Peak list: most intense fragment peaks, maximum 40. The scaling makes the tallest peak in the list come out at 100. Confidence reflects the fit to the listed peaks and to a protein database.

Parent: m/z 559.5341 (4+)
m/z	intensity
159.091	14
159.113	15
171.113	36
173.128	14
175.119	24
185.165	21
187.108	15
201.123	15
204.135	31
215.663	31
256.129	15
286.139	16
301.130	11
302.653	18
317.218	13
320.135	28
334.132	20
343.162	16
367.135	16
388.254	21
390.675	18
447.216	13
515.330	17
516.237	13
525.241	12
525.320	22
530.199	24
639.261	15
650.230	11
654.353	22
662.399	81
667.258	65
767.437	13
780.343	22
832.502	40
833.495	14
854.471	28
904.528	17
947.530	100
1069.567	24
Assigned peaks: y2 (204.135) | y3 (317.218) | y3²⁺ (159.113) | y4 (388.254) | y5 (525.320) | y6 (654.353) | y7 (767.437) | y8 (854.471) | y10 (1069.567) | b3 (367.135) | b4 (530.199) | b5 (667.258) | b5²⁺ (334.132) | b6 (780.343) | b6²⁺ (390.675) | b7²⁺ (447.216) | y2-NH3 (187.108) | b5-NH3 (650.230) | b9-H2O²⁺ (525.241) | a5 (639.261) | int. LS-CO (173.128) | int. LS (201.123) | int. HY (301.130)
Hits:
#1 DNHYHILSSVSQSLEHALGK	99%
Chemical formula: C97H151N29O32
Monoisotopic mass: 2234.1080 Da
Intensity explained: 48%
Bond coverage: 13 of 19
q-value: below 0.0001
Observed mass: 2234.107 Da
Stretches of unproven order: D1-H3, S8-V10, S11-Q12, G19-K20
Probably mixed in: AVDGIFQVLR/2 at m/z 559.32, with b2 (171.113) | y1 (175.119) | b3 (286.139) | b4 (343.162) | y4 (515.330) | y5 (662.399) | y7 (832.502) | y8 (947.530)

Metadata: The sample was sourced from Echinococcus multilocularis. Sample details: material: metacestode vesicle tissue; method: nanoLC C18, Q Exactive, data-dependent label-free. Enzymatic digestion was performed using trypsin. The spectra were recorded with HCD fragmentation.